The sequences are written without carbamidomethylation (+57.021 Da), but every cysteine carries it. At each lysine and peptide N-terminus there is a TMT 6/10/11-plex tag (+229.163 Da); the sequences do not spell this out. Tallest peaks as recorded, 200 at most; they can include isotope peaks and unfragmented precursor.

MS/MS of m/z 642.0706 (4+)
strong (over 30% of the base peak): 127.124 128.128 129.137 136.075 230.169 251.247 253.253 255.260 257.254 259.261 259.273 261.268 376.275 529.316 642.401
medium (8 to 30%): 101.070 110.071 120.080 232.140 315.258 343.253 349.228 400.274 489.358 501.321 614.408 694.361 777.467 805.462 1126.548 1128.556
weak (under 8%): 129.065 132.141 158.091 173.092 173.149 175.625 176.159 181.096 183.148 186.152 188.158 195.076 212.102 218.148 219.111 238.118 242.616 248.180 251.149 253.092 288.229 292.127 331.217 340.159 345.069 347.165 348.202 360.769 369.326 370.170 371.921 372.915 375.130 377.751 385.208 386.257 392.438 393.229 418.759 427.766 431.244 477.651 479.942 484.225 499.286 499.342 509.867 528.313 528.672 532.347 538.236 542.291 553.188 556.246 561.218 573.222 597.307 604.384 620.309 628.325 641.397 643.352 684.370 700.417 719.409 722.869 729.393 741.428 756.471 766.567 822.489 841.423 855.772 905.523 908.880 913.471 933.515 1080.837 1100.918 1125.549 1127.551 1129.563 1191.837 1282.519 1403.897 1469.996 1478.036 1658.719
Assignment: IGVSNM[Oxidation]VNNGSYTAAFPLHDGR (90%)
Modified residues: oxidation on M6
Explained intensity: 29%
Bond coverage: 10 of 21
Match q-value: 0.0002
Protein match: Anoctamin (MGAL_10B007630, A0A8B6D6T7)
Residues: 298-319
Stretches of unproven order: S4-N5, M6-A15, G21-R22
Ion assignments:
imm(H): 110.071
imm(F): 120.080
reporter ion: 127.124
reporter ion: 128.128
reporter ion: 129.137
imm(Y): 136.075
y1-17: 158.091
cleaved tag: 230.169
y2: 232.140
y4^2: 242.616
a1: 315.258
b1: 343.253
y3: 347.165
b2: 400.274
y4: 484.225
b3: 499.342
y5: 597.307
y6: 694.361
b5: 700.417
y7: 841.423

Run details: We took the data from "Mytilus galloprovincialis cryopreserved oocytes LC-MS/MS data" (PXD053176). The sample derives from Mytilus galloprovincialis. Sample conditions: material: oocytes; multiplexed conditions: seawater control, DMSO 1.5 M, ethylene glycol 1.5 M, each cryoprotectant with flash freezing or monitored slow freezing; fraction: 5. The protease here was trypsin. MS/MS acquired on LTQ Orbitrap Elite.